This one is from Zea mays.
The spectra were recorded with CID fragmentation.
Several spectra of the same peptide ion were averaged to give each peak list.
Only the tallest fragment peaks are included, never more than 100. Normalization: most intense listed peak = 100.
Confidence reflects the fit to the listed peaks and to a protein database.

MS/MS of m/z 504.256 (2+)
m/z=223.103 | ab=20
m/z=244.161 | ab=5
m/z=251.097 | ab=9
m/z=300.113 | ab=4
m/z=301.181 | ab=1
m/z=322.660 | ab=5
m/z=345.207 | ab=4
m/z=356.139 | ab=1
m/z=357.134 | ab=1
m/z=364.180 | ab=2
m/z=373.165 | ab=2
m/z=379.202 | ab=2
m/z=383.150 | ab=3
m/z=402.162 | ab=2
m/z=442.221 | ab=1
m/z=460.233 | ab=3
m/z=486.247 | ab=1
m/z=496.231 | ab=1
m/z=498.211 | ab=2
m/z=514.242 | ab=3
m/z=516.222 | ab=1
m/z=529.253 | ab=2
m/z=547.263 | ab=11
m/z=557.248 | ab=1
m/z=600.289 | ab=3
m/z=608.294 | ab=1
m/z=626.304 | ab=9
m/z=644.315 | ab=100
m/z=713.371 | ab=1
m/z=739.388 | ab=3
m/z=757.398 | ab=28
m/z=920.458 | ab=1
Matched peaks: 244.161 -> y2+, 345.207 -> y3+, 460.233 -> y4+, 547.263 -> y5+, 644.315 -> y6+, 322.660 -> y6++, 757.398 -> y7+, 379.202 -> y7++, 920.458 -> y8+, 251.097 -> b2+, 364.180 -> b3+, 442.221 -> y4-H2O+, 529.253 -> y5-H2O+, 626.304 -> y6-H2O+, 739.388 -> y7-H2O+, 223.103 -> a2+, 300.113 -> PSD internal, 498.211 -> PSDTP internal
Candidate peptides:
  SYLPSDTPK | 99%
Elemental formula: C45H70N10O16
Bond coverage: 7 of 8